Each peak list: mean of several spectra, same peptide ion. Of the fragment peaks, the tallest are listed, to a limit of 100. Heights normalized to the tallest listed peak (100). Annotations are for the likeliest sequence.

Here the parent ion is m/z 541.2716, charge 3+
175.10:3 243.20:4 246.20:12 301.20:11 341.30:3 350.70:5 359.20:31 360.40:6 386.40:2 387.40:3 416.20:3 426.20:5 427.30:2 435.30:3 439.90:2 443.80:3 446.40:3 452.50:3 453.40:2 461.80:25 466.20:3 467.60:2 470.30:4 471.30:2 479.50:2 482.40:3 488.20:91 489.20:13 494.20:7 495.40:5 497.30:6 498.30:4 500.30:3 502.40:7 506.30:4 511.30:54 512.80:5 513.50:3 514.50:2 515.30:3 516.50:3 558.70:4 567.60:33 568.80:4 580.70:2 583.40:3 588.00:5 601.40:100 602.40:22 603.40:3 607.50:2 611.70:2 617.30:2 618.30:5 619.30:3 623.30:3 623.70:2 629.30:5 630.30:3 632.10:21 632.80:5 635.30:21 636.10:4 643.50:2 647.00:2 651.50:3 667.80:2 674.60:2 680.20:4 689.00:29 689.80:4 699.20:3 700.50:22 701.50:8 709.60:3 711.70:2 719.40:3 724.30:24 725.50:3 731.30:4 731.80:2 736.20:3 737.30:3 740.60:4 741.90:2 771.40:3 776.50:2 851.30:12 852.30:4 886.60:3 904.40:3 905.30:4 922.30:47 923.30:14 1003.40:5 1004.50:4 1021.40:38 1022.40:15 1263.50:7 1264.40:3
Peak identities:
- 175.10: y_1 +R
- 246.20: y_2 +A
- 359.20: y_3 +I
- 601.40: y_5 +LE
- 301.20: y_5++
- 700.50: y_6 +V
- 771.40: y_7 +A
- 443.80: y_8++ +D
- 494.20: y_9++ +T
- 635.30: b_6
- 736.20: b_7 +T
- 851.30: b_8 +D
- 922.30: b_9 +A
- 461.80: b_9++
- 1021.40: b_10 +V
- 511.30: b_10++
- 1263.50: b_12 +LE
- 632.10: b_12++
- 689.00: b_13++ +I
- 724.30: b_14++ +A
- 1003.40: b_10-H2O
- 488.20: b_5 or y_4
- 567.60: b_11++ or y_10++
- 360.40: y_3 isotope
- 602.40: y_5 isotope
- 701.50: y_6 isotope
- 852.30: b_8 isotope
- 923.30: b_9 isotope
- 1004.50: b_10-H2O isotope
- 1022.40: b_10 isotope
- 1264.40: b_12 isotope
Hits: {"AAC[Carbamidomethyl]NAFTDAVLEIAR": "secure"}
PTMs: carbamidomethylation on C3
Cleavages seen: 8 of 14
Source protein: Bacterial microcompartment shell protein EutL (eutL, P76541)
Residues whose order the peaks leave open: A1-F6, L11-E12

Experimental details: Species of origin: Escherichia coli. Fragmentation used: CID. MS2 resolution: low (0.5 m/z tolerance).